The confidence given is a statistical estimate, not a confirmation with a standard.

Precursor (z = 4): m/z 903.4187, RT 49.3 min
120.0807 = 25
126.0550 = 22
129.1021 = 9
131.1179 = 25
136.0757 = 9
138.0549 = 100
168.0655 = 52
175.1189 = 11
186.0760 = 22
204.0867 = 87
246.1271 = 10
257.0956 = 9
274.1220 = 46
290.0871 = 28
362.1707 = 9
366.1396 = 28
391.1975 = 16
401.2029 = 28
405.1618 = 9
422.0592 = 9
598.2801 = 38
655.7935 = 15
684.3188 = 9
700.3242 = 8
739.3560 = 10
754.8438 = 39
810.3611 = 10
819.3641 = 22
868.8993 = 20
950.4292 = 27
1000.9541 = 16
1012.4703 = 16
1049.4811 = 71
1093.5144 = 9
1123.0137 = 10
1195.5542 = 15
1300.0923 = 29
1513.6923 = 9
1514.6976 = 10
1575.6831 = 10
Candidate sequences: {"LC[Carbamidomethyl]MAALSHQPQEFPTYVEPTN[Deamidated]DEIC[Carbamidomethyl]EAFRR": "highly likely"}
Elemental formula: C156H236N42O51S3
Mass error: +3.6 ppm
Intensity explained: 49%
Bond coverage: 13 of 29
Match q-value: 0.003
Source protein: Vitamin D-binding protein (Gc, P21614)
Species: Mus musculus
Precursor neutral mass: 3609.646 Da
Peaks accounted for:
120.0807,imm(F)
136.0757,imm(Y)
175.1189,y1
246.1271,a2
274.1220,b2
362.1707,internal PTY
405.1618,b3
598.2801,y9^2
655.7935,y10^2
754.8438,y12^2
810.3611,y13-H2O^2
819.3641,y13^2
868.8993,y14^2
950.4292,y15^2
1000.9541,y16^2
1012.4703,b9
1049.4811,y17^2
1123.0137,y18^2
1195.5542,y9
1300.0923,y21^2
1513.6923,b13
1514.6976,b13+i

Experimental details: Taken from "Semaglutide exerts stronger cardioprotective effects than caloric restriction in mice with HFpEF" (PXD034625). Species: Mus musculus. Conditions of this sample: material: blood plasma. The proteins had been digested by trypsin. MS2 fragmentation method: HCD.